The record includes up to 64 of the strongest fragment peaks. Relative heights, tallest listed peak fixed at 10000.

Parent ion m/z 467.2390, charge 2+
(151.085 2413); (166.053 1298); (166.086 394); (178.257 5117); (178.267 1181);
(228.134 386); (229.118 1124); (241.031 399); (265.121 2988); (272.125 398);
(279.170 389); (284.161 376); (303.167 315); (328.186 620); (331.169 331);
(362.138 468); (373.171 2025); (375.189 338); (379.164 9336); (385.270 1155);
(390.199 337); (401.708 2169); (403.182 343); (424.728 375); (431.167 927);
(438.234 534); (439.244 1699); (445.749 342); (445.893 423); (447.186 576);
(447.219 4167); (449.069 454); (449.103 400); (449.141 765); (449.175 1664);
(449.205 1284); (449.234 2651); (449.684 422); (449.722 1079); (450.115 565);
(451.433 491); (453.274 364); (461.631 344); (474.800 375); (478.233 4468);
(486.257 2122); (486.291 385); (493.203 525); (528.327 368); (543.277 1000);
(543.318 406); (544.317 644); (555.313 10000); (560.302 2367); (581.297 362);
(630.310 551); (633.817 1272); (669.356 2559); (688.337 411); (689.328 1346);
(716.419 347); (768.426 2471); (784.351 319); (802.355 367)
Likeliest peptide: VEVQVNVM(+15.99)
Confidence: likely
Runners-up: LDNLVNVM(+15.99) - long shot
Measured neutral mass: 932.463 Da
Peaks accounted for (first sequence):
y1 166.053
y2 265.121
y3 379.164
y4 478.233
b2 229.118
b3 328.186
b5 555.313
b6 669.356
b7 768.426
y3-NH3 362.138
y6-NH3 688.337
b4-H2O 438.234
int VQ 228.134
Looks chimeric with: AEATLGSGNL [z=2] - b3 272.125, y3 303.167, b4 373.171, y4 390.199, y5 447.219, b5 486.257, b6 543.277, y6 560.302, b7 630.310

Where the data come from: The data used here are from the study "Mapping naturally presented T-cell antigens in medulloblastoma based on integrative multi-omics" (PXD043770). Sampled organism(s): Homo sapiens. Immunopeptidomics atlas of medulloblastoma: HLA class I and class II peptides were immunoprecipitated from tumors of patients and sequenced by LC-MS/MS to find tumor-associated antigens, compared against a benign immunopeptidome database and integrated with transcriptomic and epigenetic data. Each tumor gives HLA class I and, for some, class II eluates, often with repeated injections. Tissue lysed in CHAPS buffer; HLA-I (W6/32) and HLA-II (Tü39/L243) immunoaffinity purification, TFA elution, ultrafiltration; some ZipTip C18 desalted, others direct injection; label-free DDA on Orbitrap Fusion Lumos. Sample details: material: brain tumor tissue; clinical group: medulloblastoma; extract: HLA class I immunoprecipitation (W6/32). Digestion: none; peptides measured without protease treatment. These are CID spectra acquired on Orbitrap Fusion Lumos.